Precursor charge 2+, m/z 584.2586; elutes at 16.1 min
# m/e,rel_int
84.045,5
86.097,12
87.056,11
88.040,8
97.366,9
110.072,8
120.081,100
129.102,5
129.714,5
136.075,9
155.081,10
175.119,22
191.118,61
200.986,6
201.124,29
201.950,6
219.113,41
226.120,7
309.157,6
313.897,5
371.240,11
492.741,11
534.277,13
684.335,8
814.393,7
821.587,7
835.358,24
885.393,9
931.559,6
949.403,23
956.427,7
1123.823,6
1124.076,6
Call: FANSDDM(ox)PVR, 0.90
Modified residues: oxidation on M7 | Calculated mass: 1166.5026 Da | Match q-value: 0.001 | Precursor neutral mass: 1166.503 Da | Residues whose order the peaks leave open: F1-A2, S4-M7, P8-V9
Peak annotations:
87.056  immonium N
88.040  immonium D
120.081  immonium F
175.119  y1
191.118  a2
219.113  b2
371.240  y3
684.335  y6-CH4SO
835.358  y7
949.403  y8

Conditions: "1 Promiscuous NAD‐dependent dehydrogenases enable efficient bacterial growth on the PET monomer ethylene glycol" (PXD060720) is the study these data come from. The sample derives from Paracoccus denitrificans SD1. Digestion enzyme: trypsin. Note that the data were acquired on Orbitrap Exploris 480 with HCD fragmentation.